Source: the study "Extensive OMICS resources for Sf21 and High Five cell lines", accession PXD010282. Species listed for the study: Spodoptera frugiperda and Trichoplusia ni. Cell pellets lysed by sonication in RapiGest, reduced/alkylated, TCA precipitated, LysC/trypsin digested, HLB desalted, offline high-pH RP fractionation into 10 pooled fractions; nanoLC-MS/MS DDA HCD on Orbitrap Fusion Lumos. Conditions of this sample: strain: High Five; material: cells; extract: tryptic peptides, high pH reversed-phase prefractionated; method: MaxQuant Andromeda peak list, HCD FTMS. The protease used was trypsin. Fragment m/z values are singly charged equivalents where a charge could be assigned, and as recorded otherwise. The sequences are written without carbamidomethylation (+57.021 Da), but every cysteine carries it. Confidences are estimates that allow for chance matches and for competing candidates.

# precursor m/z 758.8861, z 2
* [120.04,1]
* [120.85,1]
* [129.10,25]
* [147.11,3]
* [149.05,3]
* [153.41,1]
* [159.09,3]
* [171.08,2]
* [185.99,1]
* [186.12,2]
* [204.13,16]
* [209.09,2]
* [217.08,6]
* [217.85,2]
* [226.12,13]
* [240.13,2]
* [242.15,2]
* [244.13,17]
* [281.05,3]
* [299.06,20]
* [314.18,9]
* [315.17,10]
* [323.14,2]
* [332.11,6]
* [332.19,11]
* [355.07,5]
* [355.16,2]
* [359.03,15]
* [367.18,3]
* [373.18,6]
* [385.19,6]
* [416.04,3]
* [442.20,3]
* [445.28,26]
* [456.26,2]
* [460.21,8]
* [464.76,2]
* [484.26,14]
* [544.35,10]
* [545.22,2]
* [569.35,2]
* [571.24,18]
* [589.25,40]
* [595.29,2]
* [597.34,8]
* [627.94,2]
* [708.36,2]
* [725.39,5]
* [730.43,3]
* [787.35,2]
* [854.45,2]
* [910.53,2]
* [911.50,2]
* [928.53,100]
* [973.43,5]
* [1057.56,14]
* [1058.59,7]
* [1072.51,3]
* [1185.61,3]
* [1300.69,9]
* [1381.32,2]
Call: TDDKEPTWVLQGK
Match probability: 99%
Modified residues: none; Elemental formula: C67H105N17O23; Calculated mass: 1515.7569 Da; Precursor error: +0.5 ppm; Bonds covered: 11 of 12; Source protein: RNA polymerase II transcriptional coactivator-like (LOC113502871, A0A7E5WI86); Location: 76-88; Taxon: Trichoplusia ni; Neutral mass: 1515.758 Da; Residues the ladder does not order: P6-T7
Labelled peaks:
mz,ion
129.10,y1-H2O
147.11,y1
159.09,immonium W
186.12,y2-H2O
204.13,y2
217.08,b2
242.15,internal-LQ
244.13,internal-DK
314.18,y3-H2O
315.17,y3-NH3
332.11,b3
332.19,y3
367.18,internal-PTW-H2O
385.19,internal-PTW
442.20,b4-H2O
445.28,y4
460.21,b4
464.76,y8++
484.26,internal-PTWV
544.35,y5
571.24,b5-H2O
589.25,b5
597.34,internal-PTWVL
708.36,y12++
730.43,y6
787.35,b7
910.53,y8-H2O
911.50,y8-NH3
928.53,y8
973.43,b8
1057.56,y9
1072.51,b9
1300.69,y11